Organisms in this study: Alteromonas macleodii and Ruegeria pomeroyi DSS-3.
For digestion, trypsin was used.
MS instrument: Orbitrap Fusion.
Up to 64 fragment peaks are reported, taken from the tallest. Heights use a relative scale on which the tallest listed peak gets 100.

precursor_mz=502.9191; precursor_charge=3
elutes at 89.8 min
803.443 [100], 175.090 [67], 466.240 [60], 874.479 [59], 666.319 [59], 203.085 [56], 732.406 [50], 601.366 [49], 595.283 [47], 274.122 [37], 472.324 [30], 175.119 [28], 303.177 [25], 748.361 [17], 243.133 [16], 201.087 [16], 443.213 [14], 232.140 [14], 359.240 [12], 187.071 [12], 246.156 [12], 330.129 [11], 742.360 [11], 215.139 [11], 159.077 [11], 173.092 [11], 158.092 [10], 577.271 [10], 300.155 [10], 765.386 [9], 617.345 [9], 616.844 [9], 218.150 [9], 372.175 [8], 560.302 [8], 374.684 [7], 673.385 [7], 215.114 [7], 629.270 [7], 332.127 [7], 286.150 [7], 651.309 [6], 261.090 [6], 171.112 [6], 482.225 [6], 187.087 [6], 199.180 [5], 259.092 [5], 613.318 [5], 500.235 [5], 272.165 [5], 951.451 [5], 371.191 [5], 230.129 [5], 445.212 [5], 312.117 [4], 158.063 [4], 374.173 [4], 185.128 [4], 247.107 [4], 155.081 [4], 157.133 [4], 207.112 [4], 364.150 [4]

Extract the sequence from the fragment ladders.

The precursor has m/z 502.9191 and charge 3+, which gives a neutral mass of 1505.735 Da.

Beginning at water plus a proton (19.018), read the y ions from the C-terminus:
y1 175.119: +156.101 = R
y2 232.140: +57.021 = G
y3 303.177: +71.037 = A
y4 466.240: +163.063 = Y
y5 595.283: +129.043 = E
y6 666.319: +71.036 = A
y7 765.386: +99.067 = V
y? 951.451: +186.065 = tentatively W, or A + D, or E + G, order unknown
How far from the last y ion to MH+? 555.29 = a stretch of undetermined residues

b ladder, starting at 1.007 for a proton, read from the N-terminus:
b2 243.133: +242.126 = tentatively E + L/I, or K + N, order unknown
b3 372.175: +129.042 = E
b4 443.213: +71.038 = A
b6 613.318: +170.105 = tentatively A + V, or G + L/I, order unknown
b7 742.360: +129.042 = E

From b 443.213, y 951.451 and the neutral mass: 113.09 = L/I
From b 613.318, y 951.451 and the neutral mass: 57.02 = G

These steps get as far as {242.126}EALGEVAEYAGR, leaving the gaps open. L = Leu or Ile.

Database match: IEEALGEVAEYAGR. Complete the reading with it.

Gap 242.126 -> IE (242.127)
Its calculated mass is 1505.736 Da, and the precursor gives 1505.735.

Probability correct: 99%
Peak identities: 466.24 y4 | 666.32 y6 | 595.28 y5 | 175.12 y1 | 303.18 y3 | 748.36 y7-NH3 | 243.13 b2 | 443.21 b4 | 232.14 y2 | 330.13 internal EEA | 742.36 b7 | 215.14 a2 | 158.09 y1-NH3 | 577.27 y5-H2O | 300.16 internal LGE | 765.39 y7 | 372.18 b3 | 374.68 y7-NH3 2+ | 215.11 y2-NH3 | 286.15 y3-NH3 | 613.32 b6 | 951.45 y9 | 371.19 internal EALG | 312.12 internal EEA-H2O | 364.15 internal AEY
Probable second peptide in the scan: MAAMELLAR, charge 2, m/z 503.26; its peaks: 203.09 b2 | 246.16 y2 | 274.12 b3 | 359.24 y3 | 472.32 y4 | 601.37 y5 | 732.41 y6 | 803.44 y7 | 874.48 y8